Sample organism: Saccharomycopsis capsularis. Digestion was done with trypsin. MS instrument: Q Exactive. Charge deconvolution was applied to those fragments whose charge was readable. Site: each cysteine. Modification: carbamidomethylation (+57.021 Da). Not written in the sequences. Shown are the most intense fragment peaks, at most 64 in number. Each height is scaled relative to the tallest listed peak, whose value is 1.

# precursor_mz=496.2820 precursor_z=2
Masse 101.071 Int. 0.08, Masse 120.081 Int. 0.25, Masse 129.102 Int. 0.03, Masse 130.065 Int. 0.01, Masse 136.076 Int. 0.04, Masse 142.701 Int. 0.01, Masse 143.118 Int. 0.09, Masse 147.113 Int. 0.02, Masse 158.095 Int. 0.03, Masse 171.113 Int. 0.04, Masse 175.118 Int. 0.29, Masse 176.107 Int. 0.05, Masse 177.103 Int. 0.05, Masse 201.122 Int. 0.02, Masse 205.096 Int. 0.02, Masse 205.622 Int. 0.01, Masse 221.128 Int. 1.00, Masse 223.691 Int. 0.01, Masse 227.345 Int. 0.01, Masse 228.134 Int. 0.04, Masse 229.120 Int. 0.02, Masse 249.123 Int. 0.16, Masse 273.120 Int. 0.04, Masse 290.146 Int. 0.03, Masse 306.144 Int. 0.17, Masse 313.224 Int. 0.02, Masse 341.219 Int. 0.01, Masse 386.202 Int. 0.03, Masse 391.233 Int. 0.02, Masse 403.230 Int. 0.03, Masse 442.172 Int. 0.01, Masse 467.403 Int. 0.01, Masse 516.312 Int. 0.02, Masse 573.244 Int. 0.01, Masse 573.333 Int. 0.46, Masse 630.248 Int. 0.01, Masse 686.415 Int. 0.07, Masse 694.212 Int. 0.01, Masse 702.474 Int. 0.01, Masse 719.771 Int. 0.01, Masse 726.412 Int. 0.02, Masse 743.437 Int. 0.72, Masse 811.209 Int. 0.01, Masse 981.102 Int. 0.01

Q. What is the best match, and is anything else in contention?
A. TFGIGLLDR, high

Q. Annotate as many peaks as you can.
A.
m/z 120.081: imm. F
m/z 143.118: internal GI-CO
m/z 158.095: y1-NH3
m/z 171.113: internal GI
m/z 175.118: y1
m/z 177.103: internal FG-CO
m/z 201.122: internal LD-CO
m/z 205.096: internal FG
m/z 221.128: a2
m/z 228.134: internal GIG
m/z 229.120: internal LD
m/z 249.123: b2
m/z 273.120: y2-NH3
m/z 290.146: y2
m/z 306.144: b3
m/z 341.219: internal GIGL
m/z 386.202: y3-NH3
m/z 403.230: y3
m/z 516.312: y4
m/z 573.333: y5
m/z 686.415: y6
m/z 726.412: y7-NH3
m/z 743.437: y7

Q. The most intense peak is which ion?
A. mz=221.128; ion=a2; description=the first 2 residues (TF), charge 1+, minus CO

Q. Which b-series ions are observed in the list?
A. b2 and b3.

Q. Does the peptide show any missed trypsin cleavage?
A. Count: 0.